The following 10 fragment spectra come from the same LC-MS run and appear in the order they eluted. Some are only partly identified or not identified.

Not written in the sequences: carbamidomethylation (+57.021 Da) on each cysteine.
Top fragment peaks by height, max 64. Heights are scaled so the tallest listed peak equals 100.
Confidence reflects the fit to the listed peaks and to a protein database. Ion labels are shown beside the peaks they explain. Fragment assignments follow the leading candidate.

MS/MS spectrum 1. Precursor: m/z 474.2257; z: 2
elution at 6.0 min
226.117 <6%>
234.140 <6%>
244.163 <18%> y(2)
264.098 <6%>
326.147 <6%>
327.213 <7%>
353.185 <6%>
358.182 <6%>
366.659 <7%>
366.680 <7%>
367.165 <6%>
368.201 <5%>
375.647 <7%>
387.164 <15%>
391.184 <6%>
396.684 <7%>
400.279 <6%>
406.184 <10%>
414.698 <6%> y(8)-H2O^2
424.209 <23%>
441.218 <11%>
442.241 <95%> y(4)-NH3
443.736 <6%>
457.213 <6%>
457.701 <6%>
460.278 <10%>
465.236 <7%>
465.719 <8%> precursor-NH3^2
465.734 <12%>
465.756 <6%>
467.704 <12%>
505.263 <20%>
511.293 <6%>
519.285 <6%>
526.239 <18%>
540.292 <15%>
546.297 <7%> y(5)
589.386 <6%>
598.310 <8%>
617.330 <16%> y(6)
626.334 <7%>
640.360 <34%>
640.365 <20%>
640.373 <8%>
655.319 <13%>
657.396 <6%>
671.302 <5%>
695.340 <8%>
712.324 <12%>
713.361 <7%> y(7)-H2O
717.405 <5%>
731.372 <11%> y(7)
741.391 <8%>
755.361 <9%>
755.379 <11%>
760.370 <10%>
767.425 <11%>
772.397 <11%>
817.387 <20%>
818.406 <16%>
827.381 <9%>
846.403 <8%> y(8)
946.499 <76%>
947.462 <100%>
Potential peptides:
1. TDNASNTPK (0.90)
Modified residues: none
Calculated monoisotopic mass: 946.4356 Da
Organism: Caulobacter vibrioides

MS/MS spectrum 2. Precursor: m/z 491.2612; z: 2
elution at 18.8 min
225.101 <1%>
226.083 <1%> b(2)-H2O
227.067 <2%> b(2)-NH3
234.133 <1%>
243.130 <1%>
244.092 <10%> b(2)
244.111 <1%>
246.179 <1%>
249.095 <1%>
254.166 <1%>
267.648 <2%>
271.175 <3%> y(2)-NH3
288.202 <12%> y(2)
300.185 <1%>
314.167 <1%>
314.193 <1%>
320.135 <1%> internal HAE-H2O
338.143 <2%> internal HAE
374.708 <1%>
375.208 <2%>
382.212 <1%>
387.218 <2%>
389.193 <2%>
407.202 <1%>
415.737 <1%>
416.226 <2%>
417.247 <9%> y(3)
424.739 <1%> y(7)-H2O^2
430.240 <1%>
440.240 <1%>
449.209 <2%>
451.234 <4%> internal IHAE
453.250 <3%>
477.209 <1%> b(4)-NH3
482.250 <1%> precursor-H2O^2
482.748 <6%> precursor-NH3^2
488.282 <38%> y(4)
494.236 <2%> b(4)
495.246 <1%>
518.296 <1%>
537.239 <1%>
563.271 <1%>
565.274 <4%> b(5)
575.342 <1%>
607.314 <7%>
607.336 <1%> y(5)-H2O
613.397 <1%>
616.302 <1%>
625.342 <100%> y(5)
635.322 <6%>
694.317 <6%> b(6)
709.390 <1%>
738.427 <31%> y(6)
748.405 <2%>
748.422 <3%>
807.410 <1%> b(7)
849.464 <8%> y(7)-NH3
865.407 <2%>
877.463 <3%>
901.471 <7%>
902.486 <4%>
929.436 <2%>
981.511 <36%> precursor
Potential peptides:
1. DQIHAEIR (0.99)
Modified residues: none
Calculated monoisotopic mass: 980.5039 Da
Organism: Caulobacter vibrioides

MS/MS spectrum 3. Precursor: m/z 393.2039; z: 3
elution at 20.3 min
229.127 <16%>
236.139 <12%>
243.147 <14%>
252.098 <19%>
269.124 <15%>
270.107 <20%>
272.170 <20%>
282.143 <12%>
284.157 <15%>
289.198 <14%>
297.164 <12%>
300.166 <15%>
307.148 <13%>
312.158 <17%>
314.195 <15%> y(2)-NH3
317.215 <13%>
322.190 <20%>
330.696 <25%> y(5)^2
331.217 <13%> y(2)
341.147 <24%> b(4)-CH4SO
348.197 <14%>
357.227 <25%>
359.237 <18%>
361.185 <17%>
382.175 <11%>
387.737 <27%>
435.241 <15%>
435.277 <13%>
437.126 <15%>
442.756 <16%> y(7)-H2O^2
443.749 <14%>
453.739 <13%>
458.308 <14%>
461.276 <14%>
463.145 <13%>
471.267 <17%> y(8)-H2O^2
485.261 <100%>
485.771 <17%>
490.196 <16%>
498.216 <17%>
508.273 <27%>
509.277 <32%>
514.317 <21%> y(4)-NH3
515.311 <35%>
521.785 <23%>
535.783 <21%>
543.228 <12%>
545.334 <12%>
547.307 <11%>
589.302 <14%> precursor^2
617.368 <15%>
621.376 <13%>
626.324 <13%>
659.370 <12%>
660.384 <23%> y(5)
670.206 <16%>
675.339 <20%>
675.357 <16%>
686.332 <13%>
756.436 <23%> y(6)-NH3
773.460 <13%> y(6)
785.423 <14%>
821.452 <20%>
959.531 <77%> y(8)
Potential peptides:
1. AM(+15.99)GELESLRR (0.90)
Modified residues: oxidation on M2
Calculated monoisotopic mass: 1176.5921 Da
Organism: Caulobacter vibrioides

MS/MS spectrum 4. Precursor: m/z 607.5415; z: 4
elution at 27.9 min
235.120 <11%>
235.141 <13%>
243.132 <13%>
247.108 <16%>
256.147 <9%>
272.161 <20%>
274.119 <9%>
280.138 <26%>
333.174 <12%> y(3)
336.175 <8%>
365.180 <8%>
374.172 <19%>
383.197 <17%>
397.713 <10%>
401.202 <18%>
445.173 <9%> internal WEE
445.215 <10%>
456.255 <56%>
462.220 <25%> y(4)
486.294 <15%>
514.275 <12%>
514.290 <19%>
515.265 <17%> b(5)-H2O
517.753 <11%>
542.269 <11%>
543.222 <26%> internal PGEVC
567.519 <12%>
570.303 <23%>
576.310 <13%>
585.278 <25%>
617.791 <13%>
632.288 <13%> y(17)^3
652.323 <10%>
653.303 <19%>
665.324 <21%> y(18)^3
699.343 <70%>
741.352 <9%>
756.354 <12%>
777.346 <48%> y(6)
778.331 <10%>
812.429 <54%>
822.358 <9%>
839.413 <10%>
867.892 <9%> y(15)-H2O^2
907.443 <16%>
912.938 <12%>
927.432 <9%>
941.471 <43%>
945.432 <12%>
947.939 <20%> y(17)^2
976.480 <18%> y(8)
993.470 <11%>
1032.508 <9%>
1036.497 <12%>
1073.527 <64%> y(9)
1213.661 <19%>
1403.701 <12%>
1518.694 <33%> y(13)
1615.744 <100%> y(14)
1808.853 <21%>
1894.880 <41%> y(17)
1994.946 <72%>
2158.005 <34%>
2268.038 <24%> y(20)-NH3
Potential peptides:
1. AAQYVAAHPGEVCPAKWEEGEK (0.90)
Modified residues: only the fixed ones
Calculated monoisotopic mass: 2426.1325 Da
Organism: Caulobacter vibrioides

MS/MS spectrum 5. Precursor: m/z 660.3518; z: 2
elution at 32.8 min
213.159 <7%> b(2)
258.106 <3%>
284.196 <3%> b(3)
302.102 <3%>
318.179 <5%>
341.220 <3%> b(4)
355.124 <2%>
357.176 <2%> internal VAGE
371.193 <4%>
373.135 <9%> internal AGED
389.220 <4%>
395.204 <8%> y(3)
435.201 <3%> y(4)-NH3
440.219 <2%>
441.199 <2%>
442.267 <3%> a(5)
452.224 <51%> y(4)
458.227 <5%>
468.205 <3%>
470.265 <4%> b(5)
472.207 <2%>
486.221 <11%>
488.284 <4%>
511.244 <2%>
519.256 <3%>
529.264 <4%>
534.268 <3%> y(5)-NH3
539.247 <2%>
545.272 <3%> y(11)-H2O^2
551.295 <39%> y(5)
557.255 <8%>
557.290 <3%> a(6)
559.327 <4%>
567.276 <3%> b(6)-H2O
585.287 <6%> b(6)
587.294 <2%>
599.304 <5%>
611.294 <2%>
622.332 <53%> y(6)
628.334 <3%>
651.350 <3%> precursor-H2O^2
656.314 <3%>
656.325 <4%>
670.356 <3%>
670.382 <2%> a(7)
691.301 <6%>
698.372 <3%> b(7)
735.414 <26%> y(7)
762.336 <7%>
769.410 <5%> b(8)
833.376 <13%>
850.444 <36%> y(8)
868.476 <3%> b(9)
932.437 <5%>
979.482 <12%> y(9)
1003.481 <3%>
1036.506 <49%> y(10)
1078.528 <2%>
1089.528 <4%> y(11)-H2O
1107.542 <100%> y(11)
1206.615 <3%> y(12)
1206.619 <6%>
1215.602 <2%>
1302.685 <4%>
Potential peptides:
1. LVAGEDLAVGGYR (0.99)
Modified residues: none
Calculated monoisotopic mass: 1318.6881 Da
Organism: Caulobacter vibrioides
Further peaks fit a co-eluting peptide: GFLAVAAGDGSEAR/2 at m/z 660.83, with b(3) at 318.179; b(4) at 389.220; b(5) at 488.284; b(6) at 559.327; y(7) at 691.301; y(8) at 762.336; y(9) at 833.376; y(10) at 932.437; y(11) at 1003.481

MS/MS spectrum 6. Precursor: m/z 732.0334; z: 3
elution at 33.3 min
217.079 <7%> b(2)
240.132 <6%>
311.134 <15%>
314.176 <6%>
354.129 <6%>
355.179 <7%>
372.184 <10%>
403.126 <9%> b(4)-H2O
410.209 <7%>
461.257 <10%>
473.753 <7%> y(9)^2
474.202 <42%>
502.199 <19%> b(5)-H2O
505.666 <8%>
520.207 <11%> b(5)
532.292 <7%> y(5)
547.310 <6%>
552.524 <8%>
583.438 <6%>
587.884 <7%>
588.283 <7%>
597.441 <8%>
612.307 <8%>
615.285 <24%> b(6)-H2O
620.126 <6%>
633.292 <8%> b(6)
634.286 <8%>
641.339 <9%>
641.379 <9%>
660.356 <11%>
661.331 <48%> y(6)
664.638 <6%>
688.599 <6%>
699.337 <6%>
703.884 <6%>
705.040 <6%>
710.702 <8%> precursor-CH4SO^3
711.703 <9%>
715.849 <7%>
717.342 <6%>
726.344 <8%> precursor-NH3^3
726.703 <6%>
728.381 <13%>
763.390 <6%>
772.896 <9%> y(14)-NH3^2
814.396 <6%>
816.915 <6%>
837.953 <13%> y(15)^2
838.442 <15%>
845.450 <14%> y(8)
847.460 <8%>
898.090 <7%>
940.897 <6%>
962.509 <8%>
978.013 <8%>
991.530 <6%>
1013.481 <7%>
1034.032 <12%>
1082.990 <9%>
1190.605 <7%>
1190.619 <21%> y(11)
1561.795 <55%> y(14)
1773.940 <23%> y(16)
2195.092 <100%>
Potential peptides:
1. ESGM(+15.99)VINEKPFTIAEAQSAR (0.90)
Modified residues: oxidation on M4
Calculated monoisotopic mass: 2193.0736 Da
Organism: Caulobacter vibrioides

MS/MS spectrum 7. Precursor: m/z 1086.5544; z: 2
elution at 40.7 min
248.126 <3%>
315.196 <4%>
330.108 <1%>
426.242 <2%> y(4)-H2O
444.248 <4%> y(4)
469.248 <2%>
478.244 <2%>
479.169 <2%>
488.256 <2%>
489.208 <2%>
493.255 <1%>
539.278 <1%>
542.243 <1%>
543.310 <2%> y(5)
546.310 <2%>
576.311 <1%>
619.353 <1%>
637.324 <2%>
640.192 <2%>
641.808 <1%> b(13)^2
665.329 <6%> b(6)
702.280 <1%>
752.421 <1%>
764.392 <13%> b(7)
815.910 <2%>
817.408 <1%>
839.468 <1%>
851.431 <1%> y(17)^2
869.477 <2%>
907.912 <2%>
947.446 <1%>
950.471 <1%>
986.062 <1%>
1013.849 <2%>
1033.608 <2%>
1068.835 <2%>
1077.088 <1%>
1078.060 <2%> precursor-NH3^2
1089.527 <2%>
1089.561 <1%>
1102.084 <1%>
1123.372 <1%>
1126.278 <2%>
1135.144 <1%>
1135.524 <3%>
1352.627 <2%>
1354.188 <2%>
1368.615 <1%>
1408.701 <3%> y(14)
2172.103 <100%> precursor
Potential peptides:
1. LLDEGHVGGAAFDVFTVEPAK (0.85)
Modified residues: none
Calculated monoisotopic mass: 2171.0899 Da
Organism: Caulobacter vibrioides

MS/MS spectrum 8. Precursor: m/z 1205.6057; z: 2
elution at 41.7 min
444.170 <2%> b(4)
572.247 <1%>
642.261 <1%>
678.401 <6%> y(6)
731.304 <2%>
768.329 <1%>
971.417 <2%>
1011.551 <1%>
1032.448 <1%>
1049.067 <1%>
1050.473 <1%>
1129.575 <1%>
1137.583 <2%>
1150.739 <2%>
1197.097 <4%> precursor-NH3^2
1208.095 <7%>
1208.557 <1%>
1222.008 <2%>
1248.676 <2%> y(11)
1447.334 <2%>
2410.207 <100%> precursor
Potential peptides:
1. DQAEQSATFALLVDNEPGVLHR (0.60)

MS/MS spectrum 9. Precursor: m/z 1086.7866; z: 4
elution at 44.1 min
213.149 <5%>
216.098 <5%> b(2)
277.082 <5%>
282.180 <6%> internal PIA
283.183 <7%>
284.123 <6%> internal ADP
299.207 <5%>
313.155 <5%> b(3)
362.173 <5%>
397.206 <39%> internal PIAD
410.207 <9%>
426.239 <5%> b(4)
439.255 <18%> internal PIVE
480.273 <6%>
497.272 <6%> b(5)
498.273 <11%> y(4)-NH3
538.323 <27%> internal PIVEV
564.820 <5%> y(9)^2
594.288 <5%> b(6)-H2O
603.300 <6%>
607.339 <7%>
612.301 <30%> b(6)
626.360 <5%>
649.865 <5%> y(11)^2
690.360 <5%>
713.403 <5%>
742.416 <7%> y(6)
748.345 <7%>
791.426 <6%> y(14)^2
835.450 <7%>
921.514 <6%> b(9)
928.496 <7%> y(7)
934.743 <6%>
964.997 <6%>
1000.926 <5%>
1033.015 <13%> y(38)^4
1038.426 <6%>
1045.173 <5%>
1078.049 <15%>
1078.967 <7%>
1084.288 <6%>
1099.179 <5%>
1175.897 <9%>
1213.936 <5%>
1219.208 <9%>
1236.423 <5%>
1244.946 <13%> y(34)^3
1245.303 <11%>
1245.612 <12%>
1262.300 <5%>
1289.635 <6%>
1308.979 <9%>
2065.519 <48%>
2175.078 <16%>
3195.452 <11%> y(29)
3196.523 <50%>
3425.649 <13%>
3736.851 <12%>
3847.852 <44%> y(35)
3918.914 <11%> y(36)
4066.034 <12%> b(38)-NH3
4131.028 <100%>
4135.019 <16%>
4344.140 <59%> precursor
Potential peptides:
1. TNPIADPIVEVPDTDAMSPLVHM(+15.99)DSTPEGAVTVWINRPDK (0.50)
2. TNPIADPIVEVPDTDAM(+15.99)SPLVHMDSTPEGAVTVWINRPDK (0.40)
These differ only in where the modification sits.
Organism: Caulobacter vibrioides

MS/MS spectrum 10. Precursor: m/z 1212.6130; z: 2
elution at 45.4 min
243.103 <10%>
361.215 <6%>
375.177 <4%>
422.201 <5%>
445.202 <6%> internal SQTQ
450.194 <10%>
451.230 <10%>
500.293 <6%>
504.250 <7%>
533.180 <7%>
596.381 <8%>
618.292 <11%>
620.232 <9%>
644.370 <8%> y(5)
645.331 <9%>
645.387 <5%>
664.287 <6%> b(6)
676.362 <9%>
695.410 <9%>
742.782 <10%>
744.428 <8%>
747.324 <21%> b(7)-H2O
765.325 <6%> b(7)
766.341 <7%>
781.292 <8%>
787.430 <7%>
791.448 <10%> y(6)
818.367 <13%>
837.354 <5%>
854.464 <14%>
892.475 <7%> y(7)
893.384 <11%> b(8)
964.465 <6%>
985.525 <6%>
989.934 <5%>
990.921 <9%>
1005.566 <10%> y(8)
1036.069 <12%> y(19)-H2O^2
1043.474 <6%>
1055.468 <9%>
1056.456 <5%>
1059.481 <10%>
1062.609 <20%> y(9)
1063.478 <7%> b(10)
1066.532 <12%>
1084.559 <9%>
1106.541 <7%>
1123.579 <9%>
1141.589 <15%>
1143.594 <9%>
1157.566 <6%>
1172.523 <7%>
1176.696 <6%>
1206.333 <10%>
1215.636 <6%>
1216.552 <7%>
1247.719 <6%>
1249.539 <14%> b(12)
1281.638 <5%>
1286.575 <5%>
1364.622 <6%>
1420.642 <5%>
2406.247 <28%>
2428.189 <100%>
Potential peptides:
1. M(+15.99)MGLSQTQVADALGITFQQIQK (0.55)
2. MM(+15.99)GLSQTQVADALGITFQQIQK (0.35)
These differ only in where the modification sits.
Organism: Caulobacter vibrioides

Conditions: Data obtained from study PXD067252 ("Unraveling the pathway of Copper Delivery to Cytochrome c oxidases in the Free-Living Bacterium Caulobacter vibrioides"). Sample species: Caulobacter vibrioides NA1000. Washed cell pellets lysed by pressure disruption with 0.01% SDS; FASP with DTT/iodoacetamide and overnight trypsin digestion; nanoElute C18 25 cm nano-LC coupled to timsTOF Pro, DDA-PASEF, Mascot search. Sample details: strain: NA1000; material: whole cells. Proteins were proteolysed with trypsin. The mass spectrometer was timsTOF Pro.